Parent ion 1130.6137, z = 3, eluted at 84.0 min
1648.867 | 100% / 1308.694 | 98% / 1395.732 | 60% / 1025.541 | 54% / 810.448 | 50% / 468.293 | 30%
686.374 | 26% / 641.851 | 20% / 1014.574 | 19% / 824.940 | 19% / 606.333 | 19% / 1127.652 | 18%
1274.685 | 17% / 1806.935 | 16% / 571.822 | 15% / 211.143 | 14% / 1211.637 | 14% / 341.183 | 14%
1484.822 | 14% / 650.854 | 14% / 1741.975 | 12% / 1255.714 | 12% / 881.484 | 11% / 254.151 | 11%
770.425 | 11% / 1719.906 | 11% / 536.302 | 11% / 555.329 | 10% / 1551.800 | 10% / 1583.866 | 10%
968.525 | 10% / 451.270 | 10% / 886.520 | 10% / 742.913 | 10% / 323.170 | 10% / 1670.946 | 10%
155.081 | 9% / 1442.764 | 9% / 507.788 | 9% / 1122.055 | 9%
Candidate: LPPASVIAHQLGASAAVSAPGVSPSVGSAPSASPPVR
Est. probability: 99%
Formula: C149H245N43O47
Theoretical neutral mass: 3388.8103 Da
Precursor mass error: +2.6 ppm
Intensity explained: 83%
Bonds covered: 19 of 36
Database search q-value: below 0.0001
Protein match: Uncharacterized protein (TGME49_240060, A0A125YYK6)
Peaks accounted for:
internal PG: 155.081
b_2+: 211.143
internal PGV: 254.151
internal PGVS: 341.183
y_4-NH3+: 451.270
y_4+: 468.293
b_10++: 507.788
y_5+: 555.329
y_13++: 606.333
b_16++: 742.913
y_8+: 810.448
y_18++: 824.940
y_9+: 881.484
b_9+: 886.520
y_10+: 968.525
b_10+: 1014.574
y_11+: 1025.541
b_11+: 1127.652
y_13+: 1211.637
b_13+: 1255.714
y_14+: 1308.694
y_15+: 1395.732
b_16+: 1484.822
y_17+: 1551.800
b_17+: 1583.866
y_18+: 1648.867
b_18+: 1670.946
y_19+: 1719.906
b_19+: 1741.975
y_20+: 1806.935

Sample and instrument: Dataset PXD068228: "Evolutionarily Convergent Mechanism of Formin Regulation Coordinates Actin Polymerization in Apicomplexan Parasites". This one is from Toxoplasma gondii ME49. Sample details: strain: ME49; extract: in-gel tryptic digest. For digestion, trypsin was used. Spectrometer: Orbitrap Eclipse.